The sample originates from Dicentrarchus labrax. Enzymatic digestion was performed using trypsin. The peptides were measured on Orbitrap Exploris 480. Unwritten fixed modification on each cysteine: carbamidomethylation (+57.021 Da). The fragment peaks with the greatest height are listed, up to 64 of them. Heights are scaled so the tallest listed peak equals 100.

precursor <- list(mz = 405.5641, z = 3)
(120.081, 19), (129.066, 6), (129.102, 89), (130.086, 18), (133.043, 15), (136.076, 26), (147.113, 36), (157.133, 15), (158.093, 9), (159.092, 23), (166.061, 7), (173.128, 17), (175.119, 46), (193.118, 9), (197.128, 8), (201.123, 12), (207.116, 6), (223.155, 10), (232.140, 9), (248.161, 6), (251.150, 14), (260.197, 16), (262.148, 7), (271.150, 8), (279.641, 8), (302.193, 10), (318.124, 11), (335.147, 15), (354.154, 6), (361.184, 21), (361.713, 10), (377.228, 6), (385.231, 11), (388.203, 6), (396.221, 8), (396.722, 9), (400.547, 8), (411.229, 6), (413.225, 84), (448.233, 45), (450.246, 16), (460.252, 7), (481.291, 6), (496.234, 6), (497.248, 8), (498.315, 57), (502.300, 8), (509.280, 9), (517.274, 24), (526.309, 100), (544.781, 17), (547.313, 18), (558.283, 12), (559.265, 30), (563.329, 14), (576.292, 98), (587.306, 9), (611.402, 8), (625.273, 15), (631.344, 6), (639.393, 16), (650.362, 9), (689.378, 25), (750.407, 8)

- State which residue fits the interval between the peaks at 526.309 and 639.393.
  The observed gap, 113.084, agrees with the residue mass of leucine or isoleucine (L/I), 113.084.

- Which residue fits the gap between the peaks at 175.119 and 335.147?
  Gap 160.028: cysteine (C) with carbamidomethylation, residue mass 160.031.

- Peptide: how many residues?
  10 amino acid residues.

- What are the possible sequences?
  RAGQLLQLCR (99%)

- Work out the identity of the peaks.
  129.066 = AG internal; 133.043 = imm. C(cam); 158.093 = y1-17; 175.119 = y1; 207.116 = b4^2; 318.124 = y2-17; 335.147 = y2; 385.231 = a4; 413.225 = b4; 448.233 = y3; 498.315 = a5; 509.280 = b5-17; 526.309 = b5; 558.283 = y4-18; 559.265 = y4-17; 576.292 = y4; 611.402 = a6; 639.393 = b6; 689.378 = y5

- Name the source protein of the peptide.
  Complement C3 (LOC127354389, A0A8C4HN87), residues 1469 to 1478.

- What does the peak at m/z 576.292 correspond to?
  Assignment for m/z 576.292: y4, i.e. the last 4 residues (QLCR), charge 1+.

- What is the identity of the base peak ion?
  The m/z 526.309 peak is b5, meaning the first 5 residues (RAGQL), charge 1+.